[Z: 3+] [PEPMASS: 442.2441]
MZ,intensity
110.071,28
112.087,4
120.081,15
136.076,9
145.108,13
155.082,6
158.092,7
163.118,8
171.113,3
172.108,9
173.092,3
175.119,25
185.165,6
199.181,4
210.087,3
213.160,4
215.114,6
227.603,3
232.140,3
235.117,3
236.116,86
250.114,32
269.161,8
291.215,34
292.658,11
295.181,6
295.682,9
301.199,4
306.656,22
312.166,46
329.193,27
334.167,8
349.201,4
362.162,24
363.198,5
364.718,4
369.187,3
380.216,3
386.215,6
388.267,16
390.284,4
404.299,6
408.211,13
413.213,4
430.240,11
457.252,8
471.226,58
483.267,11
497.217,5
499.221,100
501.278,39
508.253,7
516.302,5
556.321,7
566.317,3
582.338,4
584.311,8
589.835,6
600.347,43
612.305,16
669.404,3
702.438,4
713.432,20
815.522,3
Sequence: (+144.10)-GC(+57.02)HLLVATPGR (90%)
Monoisotopic mass: 1323.7203 Da
Error: -7.4 ppm
Intensity explained: 65%
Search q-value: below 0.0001
Observed mass: 1323.710 Da
Peak labels:
m/z 110.07: imm. H
m/z 112.09: imm. R-NH3
m/z 145.11: tag ion
m/z 155.08: int PG
m/z 158.09: y1-NH3
m/z 171.11: int VA
m/z 173.09: int AT
m/z 175.12: y1
m/z 185.17: int LV-CO
m/z 213.16: int LV
m/z 215.11: y2-NH3
m/z 232.14: y2
m/z 250.11: b3^2
m/z 306.66: b4^2
m/z 312.17: y3-NH3
m/z 329.19: y3
m/z 334.17: a2
m/z 362.16: b2
m/z 363.20: b5^2
m/z 413.21: y4-NH3
m/z 430.24: y4
m/z 471.23: a3
m/z 483.27: y5-H2O
m/z 499.22: b3
m/z 501.28: y5
m/z 582.34: y6-H2O
m/z 584.31: a4
m/z 600.35: y6
m/z 612.31: b4
m/z 713.43: y7

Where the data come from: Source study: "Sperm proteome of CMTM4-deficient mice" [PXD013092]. Organism of origin: Mus musculus. The digesting enzyme was trypsin. The mass spectrometer was Q Exactive.